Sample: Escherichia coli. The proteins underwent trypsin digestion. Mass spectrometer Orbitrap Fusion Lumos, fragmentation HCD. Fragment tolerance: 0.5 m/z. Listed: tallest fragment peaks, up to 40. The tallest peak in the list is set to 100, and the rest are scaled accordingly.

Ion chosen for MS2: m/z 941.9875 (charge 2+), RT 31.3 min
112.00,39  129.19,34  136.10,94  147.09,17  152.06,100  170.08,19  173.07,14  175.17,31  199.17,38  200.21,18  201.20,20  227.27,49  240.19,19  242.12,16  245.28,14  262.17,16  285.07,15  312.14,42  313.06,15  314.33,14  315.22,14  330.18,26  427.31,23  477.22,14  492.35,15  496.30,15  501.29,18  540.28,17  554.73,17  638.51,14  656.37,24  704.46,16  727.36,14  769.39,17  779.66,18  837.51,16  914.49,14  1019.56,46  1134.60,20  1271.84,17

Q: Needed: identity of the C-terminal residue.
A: Arginine, i.e. R.

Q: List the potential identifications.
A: LLVANTHDHILC(+57.02)FSSR
Match confidence: confident, 99%

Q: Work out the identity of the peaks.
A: 175.17: y1; 199.17: a2; 227.27: b2; 262.17: y2; 496.30: y4; 501.29: b9^2+ or y8-H2O^2+; 656.37: y5; 769.39: y6; 779.66: y13^2+; 1019.56: y8; 1134.60: y9; 1271.84: y10